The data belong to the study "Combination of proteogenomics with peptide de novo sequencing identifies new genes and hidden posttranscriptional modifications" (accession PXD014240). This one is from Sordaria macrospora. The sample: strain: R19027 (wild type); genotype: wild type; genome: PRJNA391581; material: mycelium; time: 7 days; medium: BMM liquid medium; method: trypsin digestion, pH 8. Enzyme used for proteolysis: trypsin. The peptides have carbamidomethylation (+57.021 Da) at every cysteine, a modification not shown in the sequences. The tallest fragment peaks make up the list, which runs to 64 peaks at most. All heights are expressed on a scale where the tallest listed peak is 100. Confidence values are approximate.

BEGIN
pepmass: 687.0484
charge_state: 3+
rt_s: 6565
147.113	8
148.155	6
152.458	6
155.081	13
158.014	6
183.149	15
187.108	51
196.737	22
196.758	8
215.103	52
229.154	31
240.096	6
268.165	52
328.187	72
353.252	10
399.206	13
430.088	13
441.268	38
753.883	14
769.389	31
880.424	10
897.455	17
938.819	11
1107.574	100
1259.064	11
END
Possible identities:
1. DVLIIPGLMPIQSYQMIK	0.90
Modified residues: none; Formula: C95H159N21O25S2; Monoisotopic mass: 2058.1257 Da; Matched intensity: 74%; Source protein: MTHFR SAM-binding regulatory domain-containing protein (SMACR_06582, A0A8S8ZTK8); Residues: 311-328; Organism: Sordaria macrospora; Precursor neutral mass: 2058.123 Da; Order not shown by the fragments: D1-V2, I5-M9, P10-I11, S13-I17
Assignments: [(1107.574, "y9"), (328.187, "b3"), (215.103, "b2"), (268.165, "internal-IPG"), (187.108, "a2"), (441.268, "b4"), (769.389, "y6"), (897.455, "y7"), (399.206, "internal-PGLM"), (155.081, "internal-PG"), (880.424, "y7-NH3"), (147.113, "y1")]